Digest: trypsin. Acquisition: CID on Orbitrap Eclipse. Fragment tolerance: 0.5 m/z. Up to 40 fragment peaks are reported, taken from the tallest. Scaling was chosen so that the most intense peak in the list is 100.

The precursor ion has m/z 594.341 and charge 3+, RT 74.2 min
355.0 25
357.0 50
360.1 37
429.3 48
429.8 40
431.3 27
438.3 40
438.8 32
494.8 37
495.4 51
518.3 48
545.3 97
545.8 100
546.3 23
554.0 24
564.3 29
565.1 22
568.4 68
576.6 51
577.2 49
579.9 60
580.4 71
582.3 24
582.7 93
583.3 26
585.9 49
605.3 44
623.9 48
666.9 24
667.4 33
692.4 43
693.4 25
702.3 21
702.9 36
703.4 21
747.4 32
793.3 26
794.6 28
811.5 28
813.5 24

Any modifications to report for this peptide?
Yes. Modification entry: a TMTpro tag on the N-terminus.

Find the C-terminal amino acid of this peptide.
R, that is, arginine.

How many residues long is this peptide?
A total of 15 residues.

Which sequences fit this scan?
[TMTpro]-TVIGTVLTSSSAANR
How sure: high

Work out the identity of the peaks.
  360.1 y3
  431.3 y4
  494.8 b7 2+
  518.3 y5
  545.8 b8 2+
  554.0 y11 2+
  582.7 y12 2+
  605.3 y6
  666.9 b11-H2O 2+
  692.4 y7
  693.4 y7 iso1
  747.4 b13 2+
  793.3 y8

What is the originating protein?
D-alanyl-D-alanine carboxypeptidase (KY5_4136c, A0A291QCF1), residues 268 to 282.

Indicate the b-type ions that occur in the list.
b7, b8 and b13.